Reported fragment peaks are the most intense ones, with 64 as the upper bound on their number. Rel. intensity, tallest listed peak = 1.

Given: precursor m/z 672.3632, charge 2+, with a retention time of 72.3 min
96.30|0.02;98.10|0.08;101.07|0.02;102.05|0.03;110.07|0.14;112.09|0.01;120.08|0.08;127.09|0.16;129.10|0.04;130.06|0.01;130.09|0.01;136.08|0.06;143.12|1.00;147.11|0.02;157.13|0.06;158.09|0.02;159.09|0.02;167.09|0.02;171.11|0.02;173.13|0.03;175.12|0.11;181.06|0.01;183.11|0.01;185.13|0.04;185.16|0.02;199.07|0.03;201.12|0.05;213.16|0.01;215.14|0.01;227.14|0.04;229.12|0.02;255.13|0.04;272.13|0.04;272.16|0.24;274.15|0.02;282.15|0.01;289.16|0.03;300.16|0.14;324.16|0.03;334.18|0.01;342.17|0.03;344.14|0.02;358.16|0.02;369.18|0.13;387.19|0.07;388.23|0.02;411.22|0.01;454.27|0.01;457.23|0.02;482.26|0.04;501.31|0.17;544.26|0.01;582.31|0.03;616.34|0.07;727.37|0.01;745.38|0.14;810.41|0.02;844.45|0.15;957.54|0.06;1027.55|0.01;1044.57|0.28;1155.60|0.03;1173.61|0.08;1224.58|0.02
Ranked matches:
- (cam)-LESLVEDLVNR - more likely than not
Measured neutral mass: 1342.712 Da
Fragment assignments:
143.12	a1
1044.57	y9
272.16	a2
501.31	y4
844.45	y7
300.16	b2
745.38	y6
369.18	b3-H2O
175.12	y1
1173.61	y10
387.19	b3
616.34	y5
957.54	y8
201.12	int. SL
482.26	b4-H2O
272.13	y2-NH3
102.05	imm(E)
173.13	int. SL-CO
289.16	y2
1155.60	y10-H2O
229.12	int. VE
158.09	y1-NH3
344.14	int. VED
358.16	int. EDL
388.23	y3
171.11	b1
457.23	int. LVED
185.16	int. LV-CO
282.15	b2-H2O
727.37	y6-H2O
183.11	int. SL-H2O
1027.55	y9-NH3
112.09	imm(R-NH3)
213.16	int. LV

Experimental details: Sample source (organism): Escherichia coli. Digestion enzyme: trypsin. How were the spectra acquired? On Q Exactive, using HCD.